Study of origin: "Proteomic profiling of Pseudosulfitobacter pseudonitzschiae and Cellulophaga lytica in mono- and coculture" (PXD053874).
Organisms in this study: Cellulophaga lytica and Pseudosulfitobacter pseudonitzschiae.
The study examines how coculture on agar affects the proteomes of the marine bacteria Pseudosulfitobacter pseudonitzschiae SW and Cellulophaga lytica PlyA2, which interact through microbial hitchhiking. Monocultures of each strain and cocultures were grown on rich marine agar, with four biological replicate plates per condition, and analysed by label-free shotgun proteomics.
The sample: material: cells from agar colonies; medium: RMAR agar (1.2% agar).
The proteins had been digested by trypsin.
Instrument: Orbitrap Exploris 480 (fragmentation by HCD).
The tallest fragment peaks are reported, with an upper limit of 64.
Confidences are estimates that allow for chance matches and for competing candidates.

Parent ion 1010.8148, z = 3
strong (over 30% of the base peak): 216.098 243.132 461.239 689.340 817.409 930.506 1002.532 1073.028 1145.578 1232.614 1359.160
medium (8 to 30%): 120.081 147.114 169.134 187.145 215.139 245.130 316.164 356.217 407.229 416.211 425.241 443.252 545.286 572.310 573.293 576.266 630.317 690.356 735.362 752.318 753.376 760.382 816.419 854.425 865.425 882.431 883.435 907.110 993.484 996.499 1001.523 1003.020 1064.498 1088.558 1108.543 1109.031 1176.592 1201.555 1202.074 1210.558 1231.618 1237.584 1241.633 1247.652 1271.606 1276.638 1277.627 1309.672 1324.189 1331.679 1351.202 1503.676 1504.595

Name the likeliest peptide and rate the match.
* ELLSFYEYDGDNGPVVSGSALGALN(deam)GEQK: confident

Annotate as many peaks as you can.
817.409 = y8, 1232.614 = y13, 216.098 = int GSA, 461.239 = y4, 1145.578 = y12, 930.506 = y9, 689.340 = y6, 243.132 = b2, 760.382 = y7, 576.266 = y5, 1331.679 = y14, 573.293 = y12²⁺, 215.139 = a2, 1001.523 = y10, 572.310 = b5-H2O, 120.081 = immonium F, 1088.558 = y11, 993.484 = y21²⁺, 425.241 = b4-H2O, 443.252 = b4, 147.114 = y1, 883.435 = b7 isotope, 735.362 = b6-H2O, 882.431 = b7, 753.376 = b6, 854.425 = a7, 356.217 = b3

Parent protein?
Elongation factor Tu (tuf, F0RA37, Cellulophaga lytica), residues 156 to 184.

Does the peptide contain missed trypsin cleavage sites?
Missed sites: 0.

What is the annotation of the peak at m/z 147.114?
m/z: 147.114 | Ion: y1 | Description: the last residue (K), charge 1+

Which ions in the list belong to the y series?
y1, y4, y5, y6, y7, y8, y9, y10, y11, y12, y13, y14 and y21.